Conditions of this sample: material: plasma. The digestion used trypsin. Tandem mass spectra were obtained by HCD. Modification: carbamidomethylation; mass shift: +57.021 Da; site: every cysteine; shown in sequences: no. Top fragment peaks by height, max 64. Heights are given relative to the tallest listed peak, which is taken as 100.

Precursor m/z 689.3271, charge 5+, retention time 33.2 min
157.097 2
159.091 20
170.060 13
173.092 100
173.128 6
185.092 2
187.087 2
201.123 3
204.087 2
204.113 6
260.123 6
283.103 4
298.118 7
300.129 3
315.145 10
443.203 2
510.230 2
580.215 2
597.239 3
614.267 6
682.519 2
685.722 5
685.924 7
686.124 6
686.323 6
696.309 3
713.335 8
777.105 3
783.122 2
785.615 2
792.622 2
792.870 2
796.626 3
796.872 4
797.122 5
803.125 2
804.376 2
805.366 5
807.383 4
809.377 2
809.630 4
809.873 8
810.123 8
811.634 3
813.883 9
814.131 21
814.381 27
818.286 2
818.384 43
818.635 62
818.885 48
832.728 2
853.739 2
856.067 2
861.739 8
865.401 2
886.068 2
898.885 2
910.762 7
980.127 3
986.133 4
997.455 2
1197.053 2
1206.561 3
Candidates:
1. WQQGNVFSCSVMHEALHNHYTQKSLSLSPG 90%
Elemental formula: C150H224N44O46S2; Calculated monoisotopic mass: 3441.5983 Da; Intensity explained: 38%; Backbone bonds with an ion: 8 of 29; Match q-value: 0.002; Neutral mass: 3441.599 Da; Order not shown by the fragments: W1-Q2, G4-N5, C9-L27, P29-G30
Labelled peaks: 173.092 [y2+], 260.123 [y3+], 832.728 [y22+++], 861.739 [y23+++], 910.762 [y24+++], 315.145 [b2+], 443.203 [b3+], 614.267 [b5+], 713.335 [b6+], 298.118 [b2-NH3+], 597.239 [b5-NH3+], 696.309 [b6-NH3+], 685.722 [prec-H2O^5], 685.924 [prec-NH3^5], 300.129 [internal QGN], 159.091 [Imm-W], 686.124 [prec-NH3^5 isotope], 686.323 [prec-NH3^5 2nd isotope]